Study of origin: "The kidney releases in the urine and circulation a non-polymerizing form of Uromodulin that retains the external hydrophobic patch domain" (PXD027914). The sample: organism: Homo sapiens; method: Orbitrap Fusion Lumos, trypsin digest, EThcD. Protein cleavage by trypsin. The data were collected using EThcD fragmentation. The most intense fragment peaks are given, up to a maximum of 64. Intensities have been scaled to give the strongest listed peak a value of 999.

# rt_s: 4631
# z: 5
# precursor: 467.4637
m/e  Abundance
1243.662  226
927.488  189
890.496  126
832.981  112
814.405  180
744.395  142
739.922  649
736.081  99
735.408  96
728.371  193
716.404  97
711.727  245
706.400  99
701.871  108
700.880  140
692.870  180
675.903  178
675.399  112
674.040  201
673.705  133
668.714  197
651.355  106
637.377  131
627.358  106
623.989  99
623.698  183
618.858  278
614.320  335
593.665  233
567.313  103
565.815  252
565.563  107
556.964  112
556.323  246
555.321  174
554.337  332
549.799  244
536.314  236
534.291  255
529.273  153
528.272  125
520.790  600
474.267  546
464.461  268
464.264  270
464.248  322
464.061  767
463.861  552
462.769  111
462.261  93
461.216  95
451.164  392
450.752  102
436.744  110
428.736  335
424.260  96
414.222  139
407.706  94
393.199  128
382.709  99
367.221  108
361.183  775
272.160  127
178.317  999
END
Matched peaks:
| m/z | ion |
|---|---|
| 744.40 | y(7) |
| 436.74 | y(8)²⁺ |
| 1243.66 | y(11) |
| 534.29 | y(14)³⁺ |
| 556.32 | z(5) |
| 728.37 | z(7) |
| 428.74 | z(8)²⁺ |
| 549.80 | z(10)²⁺ |
| 614.32 | z(11)²⁺ |
| 673.71 | z(18)³⁺ |
| 367.22 | b(7)²⁺ |
| 637.38 | c(6) |
| 424.26 | c(8)²⁺ |
| 554.34 | c(10)²⁺ |
| 618.86 | c(11)²⁺ |
| 675.40 | c(12)²⁺ |
| 739.92 | c(13)²⁺ |
| 536.31 | c(14)³⁺ |
| 555.32 | c(15)³⁺ |
| 593.67 | c(16)³⁺ |
| 668.71 | c(18)³⁺ |
| 711.73 | c(19)³⁺ |
| 735.41 | c(20)³⁺ |
| 716.40 | b(7)-NH3 |
| 463.86 | parent-H2O⁵⁺ |
| 464.06 | parent-NH3⁵⁺ |
| 464.26 | parent-NH3⁵⁺ 13C |
| 464.46 | parent-NH3⁵⁺ 13C2 |
| 674.04 | z(18)³⁺ 13C |
| 675.90 | c(12)²⁺ 13C |
Peptide: QAVAHLIPFIELEKGDKPEAK, 0.99
Modified residues: none
Mass error: +1.3 ppm
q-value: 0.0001
Neutral mass: 2332.282 Da
Residues the ladder does not order: Q1-V3, A4-L6, F9-I10, K17-P18